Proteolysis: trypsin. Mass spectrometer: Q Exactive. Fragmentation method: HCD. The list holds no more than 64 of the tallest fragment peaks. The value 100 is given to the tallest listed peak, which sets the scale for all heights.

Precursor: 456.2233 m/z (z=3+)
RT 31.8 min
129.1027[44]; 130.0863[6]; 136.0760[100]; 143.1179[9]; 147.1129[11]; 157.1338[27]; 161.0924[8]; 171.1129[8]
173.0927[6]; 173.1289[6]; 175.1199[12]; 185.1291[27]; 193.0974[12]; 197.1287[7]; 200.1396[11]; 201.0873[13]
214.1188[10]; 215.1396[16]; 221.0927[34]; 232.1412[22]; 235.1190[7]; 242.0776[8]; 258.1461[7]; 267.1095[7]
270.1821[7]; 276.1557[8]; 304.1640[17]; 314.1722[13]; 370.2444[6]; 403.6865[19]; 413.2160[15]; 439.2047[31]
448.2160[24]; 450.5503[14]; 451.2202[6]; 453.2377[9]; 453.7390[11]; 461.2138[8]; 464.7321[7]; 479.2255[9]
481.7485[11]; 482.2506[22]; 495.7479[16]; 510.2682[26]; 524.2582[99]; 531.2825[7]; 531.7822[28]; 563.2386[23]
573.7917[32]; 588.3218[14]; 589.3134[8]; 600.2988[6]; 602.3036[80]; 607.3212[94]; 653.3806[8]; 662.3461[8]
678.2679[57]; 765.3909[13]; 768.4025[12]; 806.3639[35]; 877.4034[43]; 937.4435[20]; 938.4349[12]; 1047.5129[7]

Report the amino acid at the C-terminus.
R = arginine.

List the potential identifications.
YGVGLAKDDSEGR (99%)

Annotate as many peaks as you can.
175.1199 y(1) | 232.1412 y(2) | 448.2160 y(4) | 563.2386 y(5) | 678.2679 y(6) | 806.3639 y(7) | 403.6865 y(7) 2+ | 877.4034 y(8) | 439.2047 y(8) 2+ | 495.7479 y(9) 2+ | 1047.5129 y(10) | 524.2582 y(10) 2+ | 573.7917 y(11) 2+ | 602.3036 y(12) 2+ | 221.0927 b(2) | 193.0974 a(2) | 450.5503 p-NH3 3+ | 143.1179 internal GL-CO | 171.1129 internal GL | 200.1396 internal AK | 214.1188 internal GVG | 270.1821 internal VGL | 370.2444 internal GLAK | 136.0760 imm Y
Further peaks fit a co-eluting peptide: LAELGDSAPPHEK/3 at m/z 455.23, with 147.1129 y(1) | 185.1291 b(2) | 276.1557 y(2) | 314.1722 b(3) | 413.2160 y(3) | 510.2682 y(4) | 607.3212 y(5) | 765.3909 y(7) | 937.4435 y(9)